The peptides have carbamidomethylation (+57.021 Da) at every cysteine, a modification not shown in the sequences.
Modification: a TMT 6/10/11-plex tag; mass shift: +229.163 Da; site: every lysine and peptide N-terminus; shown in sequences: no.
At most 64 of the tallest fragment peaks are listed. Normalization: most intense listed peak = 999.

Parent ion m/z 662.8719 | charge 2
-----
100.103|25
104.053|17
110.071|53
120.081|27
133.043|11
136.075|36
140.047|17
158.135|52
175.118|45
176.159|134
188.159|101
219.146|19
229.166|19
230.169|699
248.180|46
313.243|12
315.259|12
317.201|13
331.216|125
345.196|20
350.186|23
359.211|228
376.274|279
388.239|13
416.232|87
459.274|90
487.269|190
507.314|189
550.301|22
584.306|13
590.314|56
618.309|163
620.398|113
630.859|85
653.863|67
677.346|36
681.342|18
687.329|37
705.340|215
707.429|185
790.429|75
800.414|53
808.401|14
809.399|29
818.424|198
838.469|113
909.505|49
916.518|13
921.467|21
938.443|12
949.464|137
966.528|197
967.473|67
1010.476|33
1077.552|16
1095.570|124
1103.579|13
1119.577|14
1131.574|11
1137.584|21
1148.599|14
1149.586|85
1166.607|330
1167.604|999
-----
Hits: {"EGAMSLMK": 0.99}
Monoisotopic mass: 1323.7296 Da | Mass error: -0.3 ppm | Bond coverage: 7 of 7 | Observed mass: 1323.729 Da
Assigned peaks:
  104.053 M immonium
  230.169 whole tag
  331.216 a1
  359.211 b1
  376.274 y1
  388.239 a2
  416.232 b2
  459.274 a3
  487.269 b3
  507.314 y2
  590.314 a4
  618.309 b4
  620.398 y3
  653.863 p-H2O²⁺
  677.346 a5
  687.329 b5-H2O
  705.340 b5
  707.429 y4
  790.429 a6
  800.414 b6-H2O
  818.424 b6
  838.469 y5
  909.505 y6
  921.467 a7
  949.464 b7
  966.528 y7

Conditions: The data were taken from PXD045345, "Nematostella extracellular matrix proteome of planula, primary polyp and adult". Sample origin: Nematostella vectensis. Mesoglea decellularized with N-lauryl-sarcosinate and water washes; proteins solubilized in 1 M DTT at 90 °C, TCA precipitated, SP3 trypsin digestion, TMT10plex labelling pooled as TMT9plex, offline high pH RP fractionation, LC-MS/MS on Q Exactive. Sample conditions: material: decellularized mesoglea (extracellular matrix). Protein digestion was performed with trypsin. The instrument in this experiment was Q Exactive.